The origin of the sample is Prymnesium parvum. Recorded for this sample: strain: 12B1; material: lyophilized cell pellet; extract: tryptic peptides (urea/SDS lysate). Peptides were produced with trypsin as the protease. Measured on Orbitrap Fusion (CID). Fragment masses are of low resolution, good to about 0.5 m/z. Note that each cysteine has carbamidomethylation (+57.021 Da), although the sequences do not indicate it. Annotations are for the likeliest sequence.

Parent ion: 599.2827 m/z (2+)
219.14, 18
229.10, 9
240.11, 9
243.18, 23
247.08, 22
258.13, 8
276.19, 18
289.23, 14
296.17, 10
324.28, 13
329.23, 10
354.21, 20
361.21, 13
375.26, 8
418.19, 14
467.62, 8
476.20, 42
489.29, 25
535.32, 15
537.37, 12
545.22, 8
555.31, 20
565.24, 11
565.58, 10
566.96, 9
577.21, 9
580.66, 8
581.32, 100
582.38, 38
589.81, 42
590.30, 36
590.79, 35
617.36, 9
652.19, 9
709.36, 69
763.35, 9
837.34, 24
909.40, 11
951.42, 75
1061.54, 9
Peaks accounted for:
- 219.14: a2
- 229.10: b2-H2O
- 247.08: b2
- 289.23: y2
- 361.21: b3
- 418.19: y3
- 476.20: y8++
- 489.29: b4
- 581.32: y4
- 582.38: y4 M+1
- 589.81: precursor-H2O++
- 617.36: b6
- 652.19: y5
- 709.36: y6
- 763.35: b7-NH3
- 837.34: y7
- 909.40: b8
- 951.42: y8
Candidates, best first:
1) FVNQGAYENR [99%]
Modifications: none
Calculated mass: 1196.5574 Da
Precursor mass error: -5.5 ppm
Matched intensity: 64%
Cleavages seen: 7 of 9
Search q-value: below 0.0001
From protein: Vacuolar proton pump subunit B (AB1Y20_020079, A0AB34JWJ6)
Protein's organism: Prymnesium parvum
Measured neutral mass: 1196.551 Da
Residues whose order the peaks leave open: F1-V2, N9-R10